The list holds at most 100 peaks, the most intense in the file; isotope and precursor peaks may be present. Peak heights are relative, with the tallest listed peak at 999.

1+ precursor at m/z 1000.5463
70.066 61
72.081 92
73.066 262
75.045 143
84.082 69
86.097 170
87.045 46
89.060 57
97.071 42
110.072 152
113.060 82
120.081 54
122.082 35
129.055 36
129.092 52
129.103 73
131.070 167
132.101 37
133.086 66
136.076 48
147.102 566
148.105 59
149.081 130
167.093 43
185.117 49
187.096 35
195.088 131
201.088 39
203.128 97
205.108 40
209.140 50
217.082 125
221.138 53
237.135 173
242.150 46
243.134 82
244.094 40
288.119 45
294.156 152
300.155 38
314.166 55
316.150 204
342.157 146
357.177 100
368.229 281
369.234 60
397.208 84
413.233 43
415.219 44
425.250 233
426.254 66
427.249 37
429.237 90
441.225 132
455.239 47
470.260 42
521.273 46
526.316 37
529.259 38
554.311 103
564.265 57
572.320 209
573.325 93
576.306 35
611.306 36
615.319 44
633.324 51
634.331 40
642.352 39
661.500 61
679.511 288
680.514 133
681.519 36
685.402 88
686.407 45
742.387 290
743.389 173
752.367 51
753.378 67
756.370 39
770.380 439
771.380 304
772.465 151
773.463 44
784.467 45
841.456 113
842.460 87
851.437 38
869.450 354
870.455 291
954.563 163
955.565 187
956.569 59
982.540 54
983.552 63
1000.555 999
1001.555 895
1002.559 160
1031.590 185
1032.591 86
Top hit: SEVIFGHVL
Reliability: 0.99
Elemental formula: C47H73N11O13
Error: +0.1 ppm
Bonds covered: 7 of 8
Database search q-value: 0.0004
Measured neutral mass: 999.539 Da
Explained peaks:
y1 +L 132.101
y3 +HV 368.229
y4 +G 425.250
y5 +F 572.320
y6 +I 685.402
y7 +V 784.467
b2 +SE 217.082
b3 +V 316.150
b4 +I 429.237
b5 +F 576.306
b6 +G 633.324
b7 +H 770.380
b8 +V 869.450
b6-H2O 615.319
b7-H2O 752.367
b8-H2O 851.437
a7 742.387
a8 841.456
precursor-H2O 982.540
GHV internal 294.156
FGH internal 342.157
FGHV internal 441.225
IFGH internal 455.239
imm V 72.081
imm L/I 86.097
imm H 110.072
imm F 120.081
y3 M+1 369.234
y4 M+1 426.254
y5 M+1 573.325
b6 M+1 634.331
y6 M+1 686.407
a7 M+1 743.389
b7 M+1 771.380
a8 M+1 842.460
b8 M+1 870.455
precursor-H2O M+1 983.552

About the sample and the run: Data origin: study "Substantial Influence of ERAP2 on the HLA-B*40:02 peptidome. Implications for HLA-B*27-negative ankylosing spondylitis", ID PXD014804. Source organism: Homo sapiens. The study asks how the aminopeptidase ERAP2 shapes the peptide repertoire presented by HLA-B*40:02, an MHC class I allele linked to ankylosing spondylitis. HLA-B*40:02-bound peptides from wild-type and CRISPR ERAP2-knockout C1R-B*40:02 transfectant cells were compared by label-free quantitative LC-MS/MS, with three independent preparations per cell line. Experimental condition: strain: HMy2.C1R transfected with HLA-B*40:02; material: B lymphoblastoid cells; extract: HLA class I-bound peptides (W6/32 immunoaffinity, acid elution). Keep in mind that nobody digested this sample with a protease before measuring it. The mass spectrometer used was Q Exactive, with HCD as the fragmentation method.